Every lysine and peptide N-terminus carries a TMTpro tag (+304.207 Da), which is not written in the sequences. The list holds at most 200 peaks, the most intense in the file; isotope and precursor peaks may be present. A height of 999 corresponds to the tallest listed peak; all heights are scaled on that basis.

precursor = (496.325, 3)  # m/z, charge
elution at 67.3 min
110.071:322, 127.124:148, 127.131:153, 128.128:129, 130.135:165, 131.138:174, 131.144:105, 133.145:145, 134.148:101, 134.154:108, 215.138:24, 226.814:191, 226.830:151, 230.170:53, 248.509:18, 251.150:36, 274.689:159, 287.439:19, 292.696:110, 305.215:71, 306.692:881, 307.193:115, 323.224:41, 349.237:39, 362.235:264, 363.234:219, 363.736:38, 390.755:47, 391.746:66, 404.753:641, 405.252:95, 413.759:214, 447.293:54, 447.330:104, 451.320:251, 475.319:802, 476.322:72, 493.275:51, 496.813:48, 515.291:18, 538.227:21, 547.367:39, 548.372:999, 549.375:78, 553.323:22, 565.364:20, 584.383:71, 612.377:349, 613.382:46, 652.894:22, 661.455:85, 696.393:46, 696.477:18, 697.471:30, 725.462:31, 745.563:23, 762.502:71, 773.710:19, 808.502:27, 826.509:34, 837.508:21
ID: GIHLTLPK (prob. 0.99)
Modified residues: only the fixed ones
Explained intensity: 82%
Cleavages seen: 7 of 7
Source protein: Glycerol-3-phosphate dehydrogenase (glpD, Q6MR87)
Peak assignments: 548.372 y2, 306.692 b3++, 475.319 b2, 404.753 b5-H2O++, 612.377 b3, 110.071 imm(H), 362.235 b1, 451.320 y1, 413.759 b5++, 131.138 reporter, 130.135 reporter, 274.689 y2++, 127.131 reporter, 127.124 reporter, 133.145 reporter, 128.128 reporter, 307.193 b3++ 13C, 134.154 reporter, 131.144 reporter, 134.148 reporter, 405.252 b5-H2O++ 13C, 661.455 y3, 549.375 y2 13C, 476.322 b2 13C, 762.502 y4, 305.215 whole tag, 584.383 a3, 613.382 b3 13C, 251.150 int(IH), 826.509 b5, 725.462 b4, 697.471 a4, 808.502 b5-H2O, 215.138 int(LT)

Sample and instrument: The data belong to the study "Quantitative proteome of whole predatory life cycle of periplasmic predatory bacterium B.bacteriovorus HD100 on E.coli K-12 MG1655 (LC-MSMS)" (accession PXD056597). Species of origin: Bdellovibrio bacteriovorus HD100. Sample conditions: strain: HD100 and K-12 MG1655; material: cell pellet; genotype: wild type; medium: Ca/HEPES buffer. Digestion protease: trypsin. Source instrument: Orbitrap Fusion Lumos.